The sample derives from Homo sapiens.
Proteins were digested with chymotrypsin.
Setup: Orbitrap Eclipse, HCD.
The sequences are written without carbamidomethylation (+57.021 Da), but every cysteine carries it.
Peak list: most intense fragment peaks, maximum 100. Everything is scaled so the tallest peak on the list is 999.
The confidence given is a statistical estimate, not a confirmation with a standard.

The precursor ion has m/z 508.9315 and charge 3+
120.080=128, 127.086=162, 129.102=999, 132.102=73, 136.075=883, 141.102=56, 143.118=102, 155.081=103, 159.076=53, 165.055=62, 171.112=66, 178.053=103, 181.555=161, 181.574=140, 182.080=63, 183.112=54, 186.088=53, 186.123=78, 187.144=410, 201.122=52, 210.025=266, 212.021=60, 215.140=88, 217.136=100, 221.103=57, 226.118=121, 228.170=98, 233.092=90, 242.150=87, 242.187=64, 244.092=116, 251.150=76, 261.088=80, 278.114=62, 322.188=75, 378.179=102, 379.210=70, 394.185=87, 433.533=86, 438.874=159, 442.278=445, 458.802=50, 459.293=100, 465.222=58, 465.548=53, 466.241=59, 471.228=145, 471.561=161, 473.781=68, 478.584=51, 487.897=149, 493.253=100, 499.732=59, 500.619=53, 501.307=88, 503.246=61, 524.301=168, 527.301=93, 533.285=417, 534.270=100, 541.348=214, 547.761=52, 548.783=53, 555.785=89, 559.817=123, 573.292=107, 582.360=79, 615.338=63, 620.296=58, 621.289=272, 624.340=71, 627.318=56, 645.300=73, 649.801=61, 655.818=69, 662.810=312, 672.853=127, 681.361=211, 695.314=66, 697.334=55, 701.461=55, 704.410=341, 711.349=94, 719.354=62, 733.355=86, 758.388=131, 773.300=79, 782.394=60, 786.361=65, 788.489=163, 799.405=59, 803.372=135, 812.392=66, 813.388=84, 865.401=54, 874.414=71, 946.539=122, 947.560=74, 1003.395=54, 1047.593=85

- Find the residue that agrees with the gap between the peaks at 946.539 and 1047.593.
  Delta = 101.054; match: threonine (T) (residue mass 101.048).

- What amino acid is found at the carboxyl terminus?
  Valine, symbol V.

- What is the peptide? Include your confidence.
  YNEATGGKYVPRAV (secure, 99%)

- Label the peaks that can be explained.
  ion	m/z
imm(Y)	136.08
y2-H2O+	171.11
b2-NH3+	261.09
b2+	278.11
y4+	442.28
y9++	473.78
y10++	524.30
y5+	541.35
y11++	559.82
y12-H2O++	615.34
y12++	624.34
y13-NH3++	672.85
y13++	681.36
y6+	704.41
b8-H2O+	803.37
y9+	946.54
y10+	1047.59

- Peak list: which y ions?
  y4, y5, y6, y9, y10, y11, y12 and y13.

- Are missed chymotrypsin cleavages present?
  Number missed: 2, directly after Y1 and Y9.

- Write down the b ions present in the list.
  b2.

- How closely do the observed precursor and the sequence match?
  The expected m/z is 508.9317, making the error -0.4 ppm.